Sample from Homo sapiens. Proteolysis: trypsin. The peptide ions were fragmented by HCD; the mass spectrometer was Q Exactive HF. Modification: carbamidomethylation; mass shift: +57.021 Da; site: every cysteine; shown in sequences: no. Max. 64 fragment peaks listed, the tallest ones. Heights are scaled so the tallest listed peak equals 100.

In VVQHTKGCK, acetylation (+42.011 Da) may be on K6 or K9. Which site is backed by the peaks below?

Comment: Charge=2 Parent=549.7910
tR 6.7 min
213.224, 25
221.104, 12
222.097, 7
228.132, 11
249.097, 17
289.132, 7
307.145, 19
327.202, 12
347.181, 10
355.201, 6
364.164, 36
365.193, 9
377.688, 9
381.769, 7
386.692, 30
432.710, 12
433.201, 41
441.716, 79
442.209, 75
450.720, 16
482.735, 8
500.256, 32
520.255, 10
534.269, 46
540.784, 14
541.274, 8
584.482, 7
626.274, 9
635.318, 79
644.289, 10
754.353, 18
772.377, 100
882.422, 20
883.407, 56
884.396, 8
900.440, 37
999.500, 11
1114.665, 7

So it is K6: VVQHTK[Acetyl]GCK. K6 accounts for y2 at 307.145 and y3 at 364.164, which K9 cannot do.

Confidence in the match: 0.99
Assignments: 772.377 -> y6 | 441.716 -> y7-H2O²⁺ | 635.318 -> y5 | 442.209 -> y7-NH3²⁺ | 883.407 -> y7-NH3 | 534.269 -> y4 | 900.440 -> y7 | 364.164 -> y3 | 500.256 -> y8²⁺ | 386.692 -> y6²⁺ | 882.422 -> y7-H2O | 307.145 -> y2 | 450.720 -> y7²⁺ | 540.784 -> prec-H2O²⁺ | 327.202 -> b3 | 228.132 -> int(VQ) | 999.500 -> y8 | 377.688 -> y6-H2O²⁺ | 365.193 -> int(VQH) | 541.274 -> prec-NH3²⁺ | 289.132 -> y2-H2O